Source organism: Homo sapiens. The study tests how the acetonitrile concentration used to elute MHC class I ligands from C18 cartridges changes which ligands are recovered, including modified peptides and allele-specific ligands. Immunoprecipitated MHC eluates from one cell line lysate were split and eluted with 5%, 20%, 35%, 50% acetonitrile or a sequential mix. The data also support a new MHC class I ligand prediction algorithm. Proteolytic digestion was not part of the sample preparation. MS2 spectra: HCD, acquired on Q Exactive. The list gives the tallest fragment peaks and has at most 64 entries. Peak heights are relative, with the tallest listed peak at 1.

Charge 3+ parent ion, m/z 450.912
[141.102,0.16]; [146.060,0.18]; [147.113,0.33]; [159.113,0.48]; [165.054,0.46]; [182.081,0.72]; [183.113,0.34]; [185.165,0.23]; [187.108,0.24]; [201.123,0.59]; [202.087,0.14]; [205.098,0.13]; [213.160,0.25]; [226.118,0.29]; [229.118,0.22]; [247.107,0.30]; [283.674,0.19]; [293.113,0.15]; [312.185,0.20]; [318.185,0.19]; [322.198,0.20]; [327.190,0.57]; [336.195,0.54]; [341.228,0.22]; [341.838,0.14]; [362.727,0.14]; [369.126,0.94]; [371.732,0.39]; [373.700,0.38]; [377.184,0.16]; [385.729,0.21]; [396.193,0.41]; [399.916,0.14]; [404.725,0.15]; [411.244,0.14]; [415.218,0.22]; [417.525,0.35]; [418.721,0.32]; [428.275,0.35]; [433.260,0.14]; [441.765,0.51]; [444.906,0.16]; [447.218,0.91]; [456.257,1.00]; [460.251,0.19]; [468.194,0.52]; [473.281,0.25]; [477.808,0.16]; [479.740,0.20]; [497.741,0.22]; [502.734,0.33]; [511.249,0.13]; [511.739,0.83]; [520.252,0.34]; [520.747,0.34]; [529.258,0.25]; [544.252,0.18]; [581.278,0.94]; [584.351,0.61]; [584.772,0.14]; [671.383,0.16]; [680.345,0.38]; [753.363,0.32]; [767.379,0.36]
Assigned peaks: 182.081 is y1+ +Y, 581.278 is y4+ +QDR, 680.345 is y5+ +V, 767.379 is y6+ +S, 671.383 is b6+, 336.195 is b6++, 385.729 is b7++ +V, 511.249 is y9-NH3++, 283.674 is b5-H2O++, 327.190 is b6-H2O++, 444.906 is prec-H2O+++
Assignment: RRASLSVQDRY
Confidence: 80%